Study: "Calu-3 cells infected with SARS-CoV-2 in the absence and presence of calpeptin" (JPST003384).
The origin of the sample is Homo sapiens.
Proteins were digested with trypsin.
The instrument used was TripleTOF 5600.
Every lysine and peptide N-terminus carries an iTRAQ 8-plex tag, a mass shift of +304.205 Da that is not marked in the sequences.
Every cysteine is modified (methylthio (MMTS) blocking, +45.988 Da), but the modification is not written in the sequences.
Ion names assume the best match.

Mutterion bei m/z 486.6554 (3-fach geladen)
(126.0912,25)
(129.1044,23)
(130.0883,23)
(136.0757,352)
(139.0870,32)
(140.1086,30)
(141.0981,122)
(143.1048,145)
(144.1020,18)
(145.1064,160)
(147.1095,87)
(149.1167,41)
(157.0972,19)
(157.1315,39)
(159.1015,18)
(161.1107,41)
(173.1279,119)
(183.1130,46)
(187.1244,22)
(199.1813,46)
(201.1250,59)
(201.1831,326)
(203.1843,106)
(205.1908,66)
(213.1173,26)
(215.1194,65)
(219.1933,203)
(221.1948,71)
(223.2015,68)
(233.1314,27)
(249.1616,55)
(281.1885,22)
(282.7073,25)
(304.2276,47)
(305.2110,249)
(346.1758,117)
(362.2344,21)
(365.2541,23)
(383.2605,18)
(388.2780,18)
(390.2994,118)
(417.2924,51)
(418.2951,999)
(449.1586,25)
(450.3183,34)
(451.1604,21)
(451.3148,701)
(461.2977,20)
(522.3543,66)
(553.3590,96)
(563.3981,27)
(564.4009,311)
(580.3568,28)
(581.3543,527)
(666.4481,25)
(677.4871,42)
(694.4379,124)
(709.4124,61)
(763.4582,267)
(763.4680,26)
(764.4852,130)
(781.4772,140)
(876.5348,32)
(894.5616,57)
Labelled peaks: 451.31: y1, 564.40: y2, 282.71: y2 2+, 677.49: y3, 418.30: b1, 581.35: b2, 694.44: b3, 781.48: b4, 894.56: b5, 763.47: b4-H2O, 876.53: b5-H2O, 390.30: a1, 553.36: a2, 666.45: a3, 173.13: int(IS-CO), 183.11: int(IS-H2O), 201.13: int(IS), 136.08: Imm-Y, 305.21: tag ion
Best candidate: IYISLLK
Estimated confidence: very strong, 99%
Other possibilities: -
Mods: only the fixed ones | Chemical formula: C56[13C]14H120N14[15N]2O16 | Bond coverage: 6 of 6 | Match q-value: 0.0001 | Protein's organism: Homo sapiens | Measured neutral mass: 1456.944 Da